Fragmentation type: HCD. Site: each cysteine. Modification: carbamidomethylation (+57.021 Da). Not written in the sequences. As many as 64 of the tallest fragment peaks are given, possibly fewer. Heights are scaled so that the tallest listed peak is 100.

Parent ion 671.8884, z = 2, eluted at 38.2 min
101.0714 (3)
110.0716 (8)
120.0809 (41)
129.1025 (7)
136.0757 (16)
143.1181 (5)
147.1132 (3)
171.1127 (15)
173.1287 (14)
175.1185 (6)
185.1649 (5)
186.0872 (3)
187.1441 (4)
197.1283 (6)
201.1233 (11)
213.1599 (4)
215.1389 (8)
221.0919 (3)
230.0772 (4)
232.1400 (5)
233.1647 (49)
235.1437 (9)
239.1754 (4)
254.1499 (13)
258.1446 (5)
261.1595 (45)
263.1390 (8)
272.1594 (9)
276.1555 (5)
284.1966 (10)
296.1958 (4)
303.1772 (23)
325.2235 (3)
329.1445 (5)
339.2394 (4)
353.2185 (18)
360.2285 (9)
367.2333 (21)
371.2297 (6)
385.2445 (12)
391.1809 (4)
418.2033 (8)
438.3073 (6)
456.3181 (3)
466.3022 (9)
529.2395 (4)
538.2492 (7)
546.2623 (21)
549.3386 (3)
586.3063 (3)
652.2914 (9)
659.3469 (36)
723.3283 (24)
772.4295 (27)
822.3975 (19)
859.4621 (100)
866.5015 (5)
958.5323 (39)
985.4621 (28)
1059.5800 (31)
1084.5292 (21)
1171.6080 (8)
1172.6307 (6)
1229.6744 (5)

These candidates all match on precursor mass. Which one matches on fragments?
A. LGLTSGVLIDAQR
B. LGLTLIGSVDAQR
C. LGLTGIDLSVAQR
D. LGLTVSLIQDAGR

LGLTVSLIQDAGR, choice D.

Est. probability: 0.99
Peaks accounted for: 101.0714 is imm Q, 143.1181 is a2, 171.1127 is b2, 173.1287 is internal-TV-CO, 175.1185 is y1, 187.1441 is internal-LT-CO, 197.1283 is internal-LT-H2O, 201.1233 is internal-TV, 215.1389 is internal-LT, 232.1400 is y2, 254.1499 is internal-GLT-H2O, 272.1594 is internal-GLT, 284.1966 is b3, 303.1772 is y3, 367.2333 is b4-H2O, 371.2297 is internal-GLTV, 385.2445 is b4, 418.2033 is y4, 466.3022 is b5-H2O, 529.2395 is y5-NH3, 546.2623 is y5, 659.3469 is y6, 772.4295 is y7, 859.4621 is y8, 958.5323 is y9, 1059.5800 is y10, 1229.6744 is y12